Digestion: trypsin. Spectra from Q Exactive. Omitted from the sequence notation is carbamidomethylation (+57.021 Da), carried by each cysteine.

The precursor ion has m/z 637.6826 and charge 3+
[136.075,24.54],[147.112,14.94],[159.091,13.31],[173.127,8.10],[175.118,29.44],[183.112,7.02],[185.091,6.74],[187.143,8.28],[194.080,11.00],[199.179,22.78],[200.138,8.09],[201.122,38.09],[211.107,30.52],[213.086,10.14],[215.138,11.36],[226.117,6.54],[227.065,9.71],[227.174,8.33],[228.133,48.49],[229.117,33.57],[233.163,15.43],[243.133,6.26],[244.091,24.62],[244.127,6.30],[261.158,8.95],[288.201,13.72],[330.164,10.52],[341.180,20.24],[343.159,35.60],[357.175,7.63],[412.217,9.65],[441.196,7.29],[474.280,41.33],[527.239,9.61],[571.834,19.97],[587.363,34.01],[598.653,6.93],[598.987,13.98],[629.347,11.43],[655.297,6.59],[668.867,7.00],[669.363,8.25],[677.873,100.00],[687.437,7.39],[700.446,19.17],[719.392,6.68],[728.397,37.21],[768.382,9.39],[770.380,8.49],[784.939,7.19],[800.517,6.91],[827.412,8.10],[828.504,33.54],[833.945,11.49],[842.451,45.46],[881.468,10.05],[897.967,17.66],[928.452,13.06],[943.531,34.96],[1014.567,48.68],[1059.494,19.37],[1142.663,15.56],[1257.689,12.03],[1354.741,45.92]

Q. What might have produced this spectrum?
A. VQDLTPDKADQLIWLR (0.99)

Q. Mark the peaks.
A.
* 159.091 = imm. W
* 175.118 = y1
* 185.091 = internal PD-CO
* 187.143 = internal LT-CO
* 199.179 = internal LI-CO
* 200.138 = a2
* 201.122 = internal DL-CO
* 211.107 = b2-NH3
* 213.086 = internal PD
* 215.138 = internal LT
* 227.174 = internal LI
* 228.133 = b2
* 229.117 = internal DL
* 244.091 = internal QD
* 244.127 = internal DK
* 288.201 = y2
* 330.164 = internal DLT
* 341.180 = internal PDK
* 343.159 = b3
* 357.175 = internal QDL
* 412.217 = internal PDKA
* 474.280 = y3
* 571.834 = y9 2+
* 587.363 = y4
* 629.347 = y10 2+
* 655.297 = internal PDKADQ
* 668.867 = y11-H2O 2+
* 669.363 = y11-NH3 2+
* 677.873 = y11 2+
* 700.446 = y5
* 728.397 = y12 2+
* 784.939 = y13 2+
* 828.504 = y6
* 833.945 = y14-NH3 2+
* 842.451 = y14 2+
* 897.967 = y15-NH3 2+
* 943.531 = y7
* 1014.567 = y8
* 1142.663 = y9
* 1257.689 = y10
* 1354.741 = y11

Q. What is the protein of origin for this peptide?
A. Aspartate--tRNA ligase, cytoplasmic (DARS1, A0A671XKG4), residues 78 to 93.

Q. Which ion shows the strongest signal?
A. The peak at m/z 677.873 is assigned to y11 2+, which represents the last 11 residues (PDKADQLIWLR), charge 2+.

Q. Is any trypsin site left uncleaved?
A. The enzyme failed to cut after K8, giving a count of 1.

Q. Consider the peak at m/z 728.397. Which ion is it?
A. m/z 728.397 = y12 2+; the last 12 residues (TPDKADQLIWLR), charge 2+.